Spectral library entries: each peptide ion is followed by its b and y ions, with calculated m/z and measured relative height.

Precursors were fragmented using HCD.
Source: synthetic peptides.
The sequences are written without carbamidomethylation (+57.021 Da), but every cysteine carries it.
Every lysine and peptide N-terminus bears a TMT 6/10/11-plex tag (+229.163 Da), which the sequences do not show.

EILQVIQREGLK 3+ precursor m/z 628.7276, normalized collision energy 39
1. [359.213] 66 b1
2. [376.276] 54 y1
3. [416.266] 5 y5^2
4. [472.297] 59 b2
5. [480.295] 5 y6^2
6. [489.360] 16 y2
7. [536.837] 3 y7^2
8. [546.381] 41 y3
9. [585.381] 60 b3
10. [586.372] 20 y8^2
11. [605.379] 11 b8^2
12. [650.401] 9 y9^2
13. [669.901] 2 b9^2
14. [675.424] 37 y4
15. [698.411] 7 b10^2
16. [706.943] 21 y10^2
17. [713.440] 100 b4
18. [754.954] 8 b11^2
19. [763.485] 29 y11^2
20. [812.508] 59 b5
21. [831.525] 4 y5
22. [959.584] 5 y6
23. [1053.651] 6 b7
24. [1072.668] 9 y7
25. [1171.736] 8 y8
26. [1299.795] 8 y9
27. [1395.816] 3 b10
28. [1412.879] 5 y10
29. [1525.963] 2 y11

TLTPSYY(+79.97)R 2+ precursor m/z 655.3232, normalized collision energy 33
1. [175.119] 50 y1
2. [331.218] 52 b1
3. [418.149] 8 y2
4. [444.302] 49 b2
5. [545.350] 100 b3
6. [581.212] 8 y3
7. [668.244] 9 y4
8. [729.434] 31 b5
9. [765.297] 88 y5
10. [866.344] 38 y6
11. [892.498] 30 b6
12. [979.428] 28 y7
13. [1135.527] 27 b7

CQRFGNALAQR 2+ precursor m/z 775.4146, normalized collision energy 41
1. [175.119] 100 y1
2. [303.178] 8 y2
3. [374.215] 11 y3
4. [390.201] 30 b1
5. [487.299] 6 y4
6. [496.750] 17 b6^2
7. [518.259] 72 b2
8. [532.269] 28 b7^2
9. [558.336] 8 y5
10. [580.818] 10 y10^2
11. [588.811] 33 b8^2
12. [624.329] 18 b9^2
13. [672.379] 6 y6
14. [674.361] 23 b3
15. [688.359] 15 b10^2
16. [729.400] 25 y7
17. [876.469] 38 y8
18. [878.450] 9 b5
19. [992.493] 15 b6
20. [1063.531] 12 b7
21. [1176.615] 14 b8
22. [1247.652] 21 b9
23. [1375.710] 67 b10

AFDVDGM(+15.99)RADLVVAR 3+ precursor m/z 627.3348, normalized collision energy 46
1. [175.119] 90 y1
2. [246.156] 11 y2
3. [301.207] 40 b1
4. [345.224] 16 y3
5. [444.293] 21 y4
6. [448.276] 23 b2
7. [450.275] 8 y8^2
8. [557.377] 63 y5
9. [563.303] 100 b3
10. [672.404] 22 y6
11. [743.441] 28 y7
12. [777.398] 32 b5
13. [834.419] 13 b6

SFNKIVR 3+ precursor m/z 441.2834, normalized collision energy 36
1. [175.119] 96 y1
2. [274.187] 6 y2
3. [317.202] 8 b1
4. [372.768] 3 y4^2
5. [387.271] 5 y3
6. [429.790] 2 y5^2
7. [464.271] 15 b2
8. [468.289] 100 b4^2
9. [503.324] 13 y6^2
10. [524.831] 55 b5^2
11. [574.366] 36 b6^2
12. [578.314] 8 b3

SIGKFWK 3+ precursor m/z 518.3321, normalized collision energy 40
1. [317.202] 62 b1
2. [376.276] 70 y1
3. [422.786] 18 b4^2
4. [430.286] 28 b2
5. [487.308] 15 b3
6. [496.321] 21 b5^2
7. [533.844] 7 y4^2
8. [562.355] 100 y2
9. [589.360] 14 b6^2
10. [618.897] 28 y6^2
11. [709.423] 55 y3
12. [844.566] 4 b4
13. [1123.703] 4 y5

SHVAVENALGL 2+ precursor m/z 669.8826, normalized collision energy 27
1. [189.123] 1 y2
2. [302.207] 2 y3
3. [362.221] 2 b5^2
4. [426.742] 5 b6^2
5. [483.764] 30 b7^2
6. [519.282] 100 b8^2
7. [553.330] 5 b3
8. [575.825] 13 b9^2
9. [604.335] 12 b10^2
10. [624.367] 2 b4
11. [723.435] 3 b5
12. [852.478] 2 b6
13. [966.521] 1 b7
14. [1037.558] 2 b8

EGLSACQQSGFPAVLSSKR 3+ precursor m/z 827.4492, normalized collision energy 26
1. [175.119] 22 y1
2. [353.724] 13 y4^2
3. [359.213] 27 b1
4. [529.318] 36 b3
5. [543.845] 100 y8^2
6. [616.350] 12 b4
7. [617.379] 20 y9^2
8. [645.890] 13 y10^2
9. [687.387] 35 b5
10. [689.406] 25 y11^2
11. [706.441] 19 y4
12. [753.435] 11 y12^2
13. [817.465] 42 y13^2
14. [819.525] 25 y5
15. [847.418] 31 b6
16. [897.480] 15 y14^2
17. [932.999] 24 y15^2
18. [975.477] 24 b7
19. [976.515] 35 y16^2
20. [1061.568] 23 y18^2
21. [1086.683] 76 y8
22. [1247.589] 13 b10
23. [1394.657] 16 b11